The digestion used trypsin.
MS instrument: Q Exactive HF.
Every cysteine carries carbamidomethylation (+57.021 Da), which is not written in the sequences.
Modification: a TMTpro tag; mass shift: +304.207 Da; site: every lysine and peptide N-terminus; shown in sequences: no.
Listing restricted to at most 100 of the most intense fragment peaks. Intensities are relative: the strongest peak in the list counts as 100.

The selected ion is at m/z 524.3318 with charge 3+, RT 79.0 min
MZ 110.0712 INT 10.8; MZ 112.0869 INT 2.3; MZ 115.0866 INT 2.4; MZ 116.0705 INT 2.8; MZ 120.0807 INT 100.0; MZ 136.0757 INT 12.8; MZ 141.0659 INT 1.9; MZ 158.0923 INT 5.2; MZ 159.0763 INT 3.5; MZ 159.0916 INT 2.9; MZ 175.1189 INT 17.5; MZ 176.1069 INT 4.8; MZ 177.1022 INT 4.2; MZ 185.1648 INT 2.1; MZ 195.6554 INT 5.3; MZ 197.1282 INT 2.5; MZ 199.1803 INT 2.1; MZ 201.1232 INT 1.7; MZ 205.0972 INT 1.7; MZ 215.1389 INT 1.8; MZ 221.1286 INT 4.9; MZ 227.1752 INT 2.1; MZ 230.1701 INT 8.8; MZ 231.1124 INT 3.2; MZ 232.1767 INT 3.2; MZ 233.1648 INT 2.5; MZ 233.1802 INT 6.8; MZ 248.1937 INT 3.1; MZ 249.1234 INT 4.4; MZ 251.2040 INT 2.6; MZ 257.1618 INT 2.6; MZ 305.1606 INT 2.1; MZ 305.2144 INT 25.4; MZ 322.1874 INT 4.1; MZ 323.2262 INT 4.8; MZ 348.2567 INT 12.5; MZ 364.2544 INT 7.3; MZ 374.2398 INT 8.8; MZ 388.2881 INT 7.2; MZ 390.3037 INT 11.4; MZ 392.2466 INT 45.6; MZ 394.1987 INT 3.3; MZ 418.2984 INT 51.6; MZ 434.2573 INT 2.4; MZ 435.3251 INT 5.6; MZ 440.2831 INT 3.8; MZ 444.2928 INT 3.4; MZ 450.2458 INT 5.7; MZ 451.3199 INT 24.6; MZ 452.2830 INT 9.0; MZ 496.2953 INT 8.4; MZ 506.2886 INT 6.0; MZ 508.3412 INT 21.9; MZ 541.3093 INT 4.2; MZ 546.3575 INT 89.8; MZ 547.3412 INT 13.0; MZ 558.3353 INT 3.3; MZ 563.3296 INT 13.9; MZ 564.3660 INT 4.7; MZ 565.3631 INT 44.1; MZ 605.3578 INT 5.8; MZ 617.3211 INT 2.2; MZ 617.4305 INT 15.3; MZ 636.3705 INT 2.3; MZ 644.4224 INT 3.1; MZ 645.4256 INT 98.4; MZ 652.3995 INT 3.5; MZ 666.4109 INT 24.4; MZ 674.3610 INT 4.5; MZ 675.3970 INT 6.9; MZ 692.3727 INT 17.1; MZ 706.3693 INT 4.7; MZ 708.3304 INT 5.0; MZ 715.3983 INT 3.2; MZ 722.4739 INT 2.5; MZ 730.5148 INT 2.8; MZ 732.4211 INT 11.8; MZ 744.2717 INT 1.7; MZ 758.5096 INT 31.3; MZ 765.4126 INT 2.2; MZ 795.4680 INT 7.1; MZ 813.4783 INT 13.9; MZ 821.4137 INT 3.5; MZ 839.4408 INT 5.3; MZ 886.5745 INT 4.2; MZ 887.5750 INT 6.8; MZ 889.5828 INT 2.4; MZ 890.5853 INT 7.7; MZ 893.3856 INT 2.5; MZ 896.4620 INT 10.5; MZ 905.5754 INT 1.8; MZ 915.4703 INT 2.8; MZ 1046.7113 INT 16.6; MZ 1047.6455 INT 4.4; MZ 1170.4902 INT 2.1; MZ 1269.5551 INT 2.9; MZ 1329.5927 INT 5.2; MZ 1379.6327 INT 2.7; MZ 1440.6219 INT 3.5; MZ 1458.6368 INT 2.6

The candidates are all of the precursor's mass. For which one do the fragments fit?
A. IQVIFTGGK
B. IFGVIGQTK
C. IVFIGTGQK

A

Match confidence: 0.99
Peaks accounted for: 120.0807: F immonium | 141.0659: int(TG-H2O) | 159.0763: int(TG) | 221.1286: int(FT-CO) | 231.1124: int(FT-H2O) | 249.1234: int(FT) | 305.2144: cleaved tag | 390.3037: a1 | 418.2984: b1 | 451.3199: y1 | 508.3412: y2 | 546.3575: b2 | 565.3631: y3 | 617.4305: a3 | 645.4256: b3 | 666.4109: y4 | 730.5148: a4 | 758.5096: b4 | 795.4680: y5-H2O | 813.4783: y5 | 887.5750: b5-H2O | 905.5754: b5